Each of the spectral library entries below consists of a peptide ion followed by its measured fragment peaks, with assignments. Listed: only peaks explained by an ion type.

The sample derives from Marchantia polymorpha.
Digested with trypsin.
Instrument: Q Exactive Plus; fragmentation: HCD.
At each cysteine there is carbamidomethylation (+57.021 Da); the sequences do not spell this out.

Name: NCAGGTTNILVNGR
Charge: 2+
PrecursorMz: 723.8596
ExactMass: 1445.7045
1. peak 1101.598 / 100 = y_11
2. peak 1172.633 / 83 = y_12
3. peak 275.080 / 81 = b_2
4. peak 346.182 / 37 = y_3
5. peak 558.333 / 37 = y_5
6. peak 346.117 / 32 = b_3
7. peak 445.250 / 30 = y_4
8. peak 886.506 / 29 = y_8
9. peak 1044.574 / 22 = y_10
10. peak 247.085 / 17 = a_2
11. peak 987.557 / 15 = y_9
12. peak 785.463 / 15 = y_7
13. peak 671.420 / 13 = y_6
14. peak 258.055 / 11 = b_2-17
15. peak 175.118 / 10 = y_1
16. peak 232.140 / 10 = y_2
17. peak 1083.578 / 9 = y_11-18
18. peak 133.043 / 7 = imm. C(cam)
19. peak 115.050 / 7 = internal GG
20. peak 1154.624 / 6 = y_12-18
21. peak 329.090 / 5 = b_3-17
22. peak 1084.561 / 4 = y_11-17
23. peak 204.079 / 4 = internal CA-28
24. peak 158.093 / 4 = y_1-17
25. peak 232.075 / 4 = internal CA
26. peak 403.140 / 4 = b_4
27. peak 666.832 / 4 = y_13^2
28. peak 329.155 / 4 = y_3-17
Confidence: 0.99

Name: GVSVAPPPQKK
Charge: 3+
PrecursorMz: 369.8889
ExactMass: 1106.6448
1. peak 129.102 / 100 = a_2
2. peak 159.113 / 41 = internal VS-28
3. peak 597.372 / 39 = y_5
4. peak 347.716 / 36 = y_6^2
5. peak 187.108 / 35 = internal VS
6. peak 694.425 / 27 = y_6
7. peak 157.097 / 18 = b_2
8. peak 141.102 / 15 = internal AP-28
9. peak 500.319 / 13 = y_4
10. peak 383.235 / 12 = y_7^2
11. peak 765.463 / 11 = y_7
12. peak 169.097 / 10 = internal AP
13. peak 147.113 / 9 = y_1
14. peak 258.145 / 7 = internal SVA
15. peak 299.190 / 7 = y_5^2
16. peak 226.118 / 6 = b_3-18
17. peak 451.266 / 5 = internal PPQK
18. peak 130.086 / 4 = y_1-17
19. peak 396.224 / 4 = b_5-18
20. peak 143.118 / 3 = internal VA-28
21. peak 244.130 / 3 = b_3
22. peak 548.317 / 3 = internal PPPQK
23. peak 195.113 / 3 = internal PP
24. peak 476.284 / 2 = y_9^2
25. peak 275.208 / 2 = y_2
26. peak 240.135 / 2 = internal SVA-18
27. peak 171.113 / 2 = internal VA
Confidence: 0.99